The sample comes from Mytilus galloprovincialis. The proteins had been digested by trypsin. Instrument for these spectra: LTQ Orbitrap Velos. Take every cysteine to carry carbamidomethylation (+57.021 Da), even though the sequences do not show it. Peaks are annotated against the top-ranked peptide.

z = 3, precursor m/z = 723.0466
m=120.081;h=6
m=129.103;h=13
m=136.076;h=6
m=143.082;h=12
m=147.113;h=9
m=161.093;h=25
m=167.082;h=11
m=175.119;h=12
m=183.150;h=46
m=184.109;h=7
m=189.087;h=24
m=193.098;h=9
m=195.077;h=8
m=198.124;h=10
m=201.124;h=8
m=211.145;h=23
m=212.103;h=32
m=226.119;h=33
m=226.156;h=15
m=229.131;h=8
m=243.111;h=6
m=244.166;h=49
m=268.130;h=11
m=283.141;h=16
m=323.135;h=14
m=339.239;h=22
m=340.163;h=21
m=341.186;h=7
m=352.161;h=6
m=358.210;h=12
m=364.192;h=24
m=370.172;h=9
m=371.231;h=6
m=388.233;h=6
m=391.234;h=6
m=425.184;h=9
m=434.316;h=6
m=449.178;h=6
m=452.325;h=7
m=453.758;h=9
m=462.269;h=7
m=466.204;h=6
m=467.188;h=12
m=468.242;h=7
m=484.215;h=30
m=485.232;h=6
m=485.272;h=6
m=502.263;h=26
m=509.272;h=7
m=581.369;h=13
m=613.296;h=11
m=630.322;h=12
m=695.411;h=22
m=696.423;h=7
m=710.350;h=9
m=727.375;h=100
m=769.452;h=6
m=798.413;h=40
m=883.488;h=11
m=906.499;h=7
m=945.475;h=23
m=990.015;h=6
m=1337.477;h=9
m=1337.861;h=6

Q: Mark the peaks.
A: {"y1 +K": 147.113, "y2 +P": 244.166, "y3 +N": 358.210, "y5 +GS": 502.263, "y6 +Q": 630.322, "y7 +P": 727.375, "y7++": 364.192, "y8 +A": 798.413, "y9 +F": 945.475, "y18++": 990.015, "b2 +ST": 189.087, "b7": 769.452, "b8 +N": 883.488, "y1-H2O": 129.103, "y2-H2O": 226.156, "y3-NH3": 341.186, "y5-NH3": 485.232, "y6-NH3": 613.296, "y7-NH3": 710.350, "b3-H2O": 268.130, "a2": 161.093, "internal PI-CO": 183.150, "internal NP-CO": 184.109, "internal PQ-CO": 198.124, "internal PI": 211.145, "internal NP": 212.103, "internal PQ": 226.119, "internal NQ": 243.111, "internal PQG": 283.141, "internal PIK": 339.239, "internal PNQ": 340.163, "internal PQGS": 370.172, "internal KIE": 371.231, "internal PIKI": 452.325, "internal PQGSN": 484.215, "internal KIEN": 485.272, "internal PIKIE": 581.369, "internal PIKIEN": 695.411, "imm F": 120.081}

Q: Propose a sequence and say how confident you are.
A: STPIKIENPNQFAPQGSNPK - confident

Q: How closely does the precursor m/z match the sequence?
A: The mass error is +5.1 ppm, as the calculated m/z is 723.0429.

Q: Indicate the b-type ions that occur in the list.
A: b2, b7 and b8.